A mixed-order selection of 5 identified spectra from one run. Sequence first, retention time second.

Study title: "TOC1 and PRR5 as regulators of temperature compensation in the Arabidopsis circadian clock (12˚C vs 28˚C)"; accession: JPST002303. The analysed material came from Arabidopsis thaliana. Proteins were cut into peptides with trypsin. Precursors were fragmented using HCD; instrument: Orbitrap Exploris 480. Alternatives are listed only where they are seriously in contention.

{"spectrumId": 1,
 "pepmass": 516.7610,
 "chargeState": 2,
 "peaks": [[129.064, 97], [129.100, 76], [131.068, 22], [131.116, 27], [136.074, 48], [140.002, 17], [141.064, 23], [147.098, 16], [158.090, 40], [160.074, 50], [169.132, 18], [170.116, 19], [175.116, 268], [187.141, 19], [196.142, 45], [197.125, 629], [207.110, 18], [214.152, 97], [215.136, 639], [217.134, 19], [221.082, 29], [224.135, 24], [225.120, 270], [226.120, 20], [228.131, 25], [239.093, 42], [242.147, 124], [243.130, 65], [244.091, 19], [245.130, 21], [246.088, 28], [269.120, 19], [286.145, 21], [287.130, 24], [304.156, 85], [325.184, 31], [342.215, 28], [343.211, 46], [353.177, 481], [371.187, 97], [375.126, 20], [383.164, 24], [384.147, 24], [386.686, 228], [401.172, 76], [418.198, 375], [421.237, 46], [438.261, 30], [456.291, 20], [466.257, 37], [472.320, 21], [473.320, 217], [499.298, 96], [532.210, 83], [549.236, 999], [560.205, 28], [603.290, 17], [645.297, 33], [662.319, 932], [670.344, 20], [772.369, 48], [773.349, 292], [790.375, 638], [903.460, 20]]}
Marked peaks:
y1 +R	175.116
y2 +E	304.156
y3 +N	418.198
y4 +M	549.236
y5 +I	662.319
y6 +Q	790.375
y7 +L	903.460
b2 +EL	243.130
b3 +Q	371.187
y1-NH3	158.090
y2-H2O	286.145
y2-NH3	287.130
y3-NH3	401.172
y4-NH3	532.210
y5-NH3	645.297
y6-H2O	772.369
y6-NH3	773.349
y6-H2O^2+	386.686
b2-H2O	225.120
b3-H2O	353.177
b4-H2O	466.257
a2	215.136
internal-LQ-CO	214.152
internal-IM-CO	217.134
internal-LQ	242.147
internal-NE	244.091
internal-IM	245.130
internal-MN	246.088
internal-MNE	375.126
Sequence: ELQIMNER
Match confidence: confident, 99%
Could also be: none close
tR = 34.8 min

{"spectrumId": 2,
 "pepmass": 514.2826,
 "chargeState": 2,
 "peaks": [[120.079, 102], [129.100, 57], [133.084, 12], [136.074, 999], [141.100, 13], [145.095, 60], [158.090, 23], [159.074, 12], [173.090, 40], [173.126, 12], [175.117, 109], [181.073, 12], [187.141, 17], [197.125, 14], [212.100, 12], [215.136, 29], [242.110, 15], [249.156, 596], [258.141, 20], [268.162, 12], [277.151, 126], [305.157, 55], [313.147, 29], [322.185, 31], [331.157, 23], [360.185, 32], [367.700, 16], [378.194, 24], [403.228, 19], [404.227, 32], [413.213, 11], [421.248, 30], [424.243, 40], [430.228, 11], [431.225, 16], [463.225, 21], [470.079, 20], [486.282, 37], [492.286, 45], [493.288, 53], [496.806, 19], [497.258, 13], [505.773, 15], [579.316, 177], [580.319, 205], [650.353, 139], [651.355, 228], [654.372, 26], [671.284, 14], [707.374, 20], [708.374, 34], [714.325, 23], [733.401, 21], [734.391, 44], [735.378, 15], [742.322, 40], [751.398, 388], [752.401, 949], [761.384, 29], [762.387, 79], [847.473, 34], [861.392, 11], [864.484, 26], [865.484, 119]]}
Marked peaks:
y1 +R	175.117
y2 +F	322.185
y3 +V	421.248
y4 +A	492.286
y5 +S	579.316
y6 +A	650.353
y7 +T	751.398
y8 +L	864.484
b2 +YL	277.151
b3 +T	378.194
y1-NH3	158.090
y2-NH3	305.157
y3-NH3	404.227
b3-H2O	360.185
b4-H2O	431.225
a2	249.156
internal-TA-CO	145.095
internal-AS	159.074
internal-TA	173.090
internal-LT-CO	187.141
internal-LT-H2O	197.125
internal-LT	215.136
internal-SAV	258.141
internal-TASA	331.157
imm(F)	120.079
imm(Y)	136.074
Sequence: YLTASAVFR
Match confidence: confident, 99%
Could also be: none close
tR = 49.4 min

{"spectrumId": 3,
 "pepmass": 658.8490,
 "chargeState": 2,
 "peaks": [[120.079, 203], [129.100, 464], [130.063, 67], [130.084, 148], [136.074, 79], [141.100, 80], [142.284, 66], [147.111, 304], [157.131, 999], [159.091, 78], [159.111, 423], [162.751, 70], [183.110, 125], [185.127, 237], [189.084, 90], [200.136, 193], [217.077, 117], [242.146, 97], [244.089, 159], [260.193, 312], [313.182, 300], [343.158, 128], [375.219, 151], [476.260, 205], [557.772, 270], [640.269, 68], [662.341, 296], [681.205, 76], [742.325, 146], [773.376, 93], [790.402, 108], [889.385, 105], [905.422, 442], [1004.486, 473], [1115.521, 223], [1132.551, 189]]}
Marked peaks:
y1 +K	147.111
y2 +I	260.193
y3 +D	375.219
y4 +T	476.260
y5 +W	662.341
y6 +Q	790.402
y7 +D	905.422
y8 +V	1004.486
y9 +Q	1132.551
b2 +AI	185.127
b3 +Q	313.182
y1-H2O	129.100
y1-NH3	130.084
y6-NH3	773.376
y9-NH3	1115.521
y9-H2O^2+	557.772
a2	157.131
internal-TD-CO	189.084
internal-TD	217.077
internal-IQ	242.146
internal-DQ	244.089
internal-QVD	343.158
imm(W)	159.091
Sequence: AIQVDQWTDIK
Match confidence: confident, 99%
Could also be: none close
tR = 59.8 min

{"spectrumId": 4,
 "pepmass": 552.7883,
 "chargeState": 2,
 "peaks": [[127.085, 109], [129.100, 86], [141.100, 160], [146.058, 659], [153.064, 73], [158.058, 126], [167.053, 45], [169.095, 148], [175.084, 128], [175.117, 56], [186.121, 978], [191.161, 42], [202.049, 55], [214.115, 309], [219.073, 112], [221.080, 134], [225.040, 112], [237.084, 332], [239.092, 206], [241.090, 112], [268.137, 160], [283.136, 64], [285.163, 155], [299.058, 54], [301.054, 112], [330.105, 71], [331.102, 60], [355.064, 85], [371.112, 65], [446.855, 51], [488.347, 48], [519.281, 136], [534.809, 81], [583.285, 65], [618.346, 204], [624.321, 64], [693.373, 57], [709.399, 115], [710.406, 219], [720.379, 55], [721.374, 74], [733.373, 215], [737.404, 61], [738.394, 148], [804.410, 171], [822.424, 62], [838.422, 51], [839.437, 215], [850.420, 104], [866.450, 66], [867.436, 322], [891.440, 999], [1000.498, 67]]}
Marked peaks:
y1 +R	175.117
y5	519.281
y6 +V	618.346
y7 +D	733.373
y8 +A	804.410
y9 +S	891.440
b2 +NV	214.115
b3-H2O	283.136
a2	186.121
Sequence: NVSADVAATTR
Match confidence: confident, 99%
Could also be: none close
tR = 21.3 min

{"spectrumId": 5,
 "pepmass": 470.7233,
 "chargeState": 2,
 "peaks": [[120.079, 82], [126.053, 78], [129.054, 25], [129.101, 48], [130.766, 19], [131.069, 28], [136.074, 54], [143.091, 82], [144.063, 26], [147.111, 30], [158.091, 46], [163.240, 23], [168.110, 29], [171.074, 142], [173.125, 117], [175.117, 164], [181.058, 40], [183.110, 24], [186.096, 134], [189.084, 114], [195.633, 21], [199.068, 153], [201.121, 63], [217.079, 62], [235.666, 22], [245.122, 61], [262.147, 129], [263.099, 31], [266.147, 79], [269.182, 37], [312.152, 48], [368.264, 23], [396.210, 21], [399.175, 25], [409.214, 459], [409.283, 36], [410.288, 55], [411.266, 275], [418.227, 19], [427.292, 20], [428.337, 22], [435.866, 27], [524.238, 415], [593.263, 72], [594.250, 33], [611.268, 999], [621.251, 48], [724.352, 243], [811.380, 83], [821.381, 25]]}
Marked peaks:
y1 +R	175.117
y2 +S	262.147
y3 +F	409.214
y4 +D	524.238
y5 +S	611.268
y6 +L	724.352
y7 +S	811.380
b2 +ES	217.079
y1-NH3	158.091
y2-NH3	245.122
y5-H2O	593.263
b2-H2O	199.068
b3-H2O	312.152
a2	189.084
internal-SL-CO	173.125
internal-SL-H2O	183.110
internal-SL	201.121
internal-DF	263.099
imm(F)	120.079
Sequence: ESLSDFSR
Match confidence: confident, 99%
Could also be: none close
tR = 31.2 min